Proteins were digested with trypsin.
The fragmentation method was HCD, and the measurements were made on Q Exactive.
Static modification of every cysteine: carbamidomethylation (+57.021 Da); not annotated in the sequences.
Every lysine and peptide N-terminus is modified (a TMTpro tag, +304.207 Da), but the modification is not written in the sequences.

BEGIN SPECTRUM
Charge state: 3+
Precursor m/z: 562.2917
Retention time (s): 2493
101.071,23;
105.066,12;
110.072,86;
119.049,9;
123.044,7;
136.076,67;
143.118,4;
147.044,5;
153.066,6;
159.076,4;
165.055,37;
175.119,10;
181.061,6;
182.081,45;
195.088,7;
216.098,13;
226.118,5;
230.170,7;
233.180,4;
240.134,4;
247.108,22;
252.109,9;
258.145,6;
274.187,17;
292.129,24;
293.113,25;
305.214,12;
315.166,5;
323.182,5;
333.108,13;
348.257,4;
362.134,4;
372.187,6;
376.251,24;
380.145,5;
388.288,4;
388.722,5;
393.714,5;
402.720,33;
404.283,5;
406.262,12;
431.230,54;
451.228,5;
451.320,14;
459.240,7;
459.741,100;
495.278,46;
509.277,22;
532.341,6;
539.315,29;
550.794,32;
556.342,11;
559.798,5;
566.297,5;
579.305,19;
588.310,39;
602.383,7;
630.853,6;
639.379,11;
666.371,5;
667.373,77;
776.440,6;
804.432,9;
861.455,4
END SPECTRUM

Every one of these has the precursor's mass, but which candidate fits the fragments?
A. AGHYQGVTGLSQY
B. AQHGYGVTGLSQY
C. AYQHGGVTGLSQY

AYQHGGVTGLSQY, listed as C.

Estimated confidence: 0.99
Labelled peaks:
mz,ion
101.071,immonium Q
110.072,immonium H
136.076,immonium Y
159.076,int TG
182.081,y1+
195.088,int HG
216.098,int SQ
240.134,int GVT-H2O
252.109,int HGG
258.145,int GVT
292.129,y2-H2O+
293.113,y2-NH3+
305.214,tag ion
315.166,int GGVT
348.257,a1+
376.251,b1+
380.145,y3-NH3+
393.714,b4-H2O++
402.720,b4++
431.230,b5++
451.228,b6-NH3++
459.741,b6++
509.277,b7++
539.315,b2+
550.794,b8-H2O++
559.798,b8++
579.305,b9-H2O++
588.310,b9++
639.379,a3+
667.373,b3+
776.440,a4+
804.432,b4+
861.455,b5+